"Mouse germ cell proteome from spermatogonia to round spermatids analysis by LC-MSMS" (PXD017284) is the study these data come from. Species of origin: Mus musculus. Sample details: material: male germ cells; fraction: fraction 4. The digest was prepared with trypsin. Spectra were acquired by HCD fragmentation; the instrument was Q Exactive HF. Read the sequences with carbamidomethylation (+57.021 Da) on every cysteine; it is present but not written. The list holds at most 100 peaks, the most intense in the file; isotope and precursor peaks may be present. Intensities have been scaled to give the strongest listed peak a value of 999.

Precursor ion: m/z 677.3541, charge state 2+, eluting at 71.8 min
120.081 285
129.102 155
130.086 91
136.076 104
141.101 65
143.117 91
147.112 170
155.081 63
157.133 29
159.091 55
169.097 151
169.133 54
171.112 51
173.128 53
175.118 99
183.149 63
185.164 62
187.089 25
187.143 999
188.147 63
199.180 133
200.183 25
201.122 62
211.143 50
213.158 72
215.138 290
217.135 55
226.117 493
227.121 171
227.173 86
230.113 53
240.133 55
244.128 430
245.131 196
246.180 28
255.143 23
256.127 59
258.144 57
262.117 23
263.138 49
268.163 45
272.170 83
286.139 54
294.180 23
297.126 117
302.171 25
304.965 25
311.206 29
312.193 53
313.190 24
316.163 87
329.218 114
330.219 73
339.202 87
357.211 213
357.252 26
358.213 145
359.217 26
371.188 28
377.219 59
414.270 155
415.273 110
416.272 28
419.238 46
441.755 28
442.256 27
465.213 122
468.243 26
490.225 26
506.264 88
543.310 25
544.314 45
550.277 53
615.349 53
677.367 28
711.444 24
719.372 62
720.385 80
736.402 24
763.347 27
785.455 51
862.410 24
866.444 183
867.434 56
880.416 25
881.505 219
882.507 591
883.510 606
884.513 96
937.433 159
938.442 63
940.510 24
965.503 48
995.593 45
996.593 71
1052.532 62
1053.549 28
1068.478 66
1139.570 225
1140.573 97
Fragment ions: 147.112 y1; 246.180 y2; 377.219 y3; 506.264 y4; 719.372 y6; 866.444 y7; 965.503 y8; 1052.532 y9; 1139.570 y10; 215.138 b2; 302.171 b3; 129.102 y1-H2O; 130.086 y1-NH3; 371.188 b4-H2O; 187.143 a2; 490.225 internal FNVE; 120.081 Imm-F; 188.147 a2 M+1; 1140.573 y10 M+1
Call: TLSSVFNVEMVK
Probability correct: 0.99
Other candidates: none found
Modified residues: none
Error: -5.4 ppm
Explained intensity: 29%
Backbone bonds with an ion: 9 of 11
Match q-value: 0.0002
From protein: ATP synthase mitochondrial F1 complex assembly factor 1 (Atpaf1, Q811I0)
Organism: Mus musculus
Neutral mass: 1352.694 Da
Order taken from the database: T1-L2, N7-V8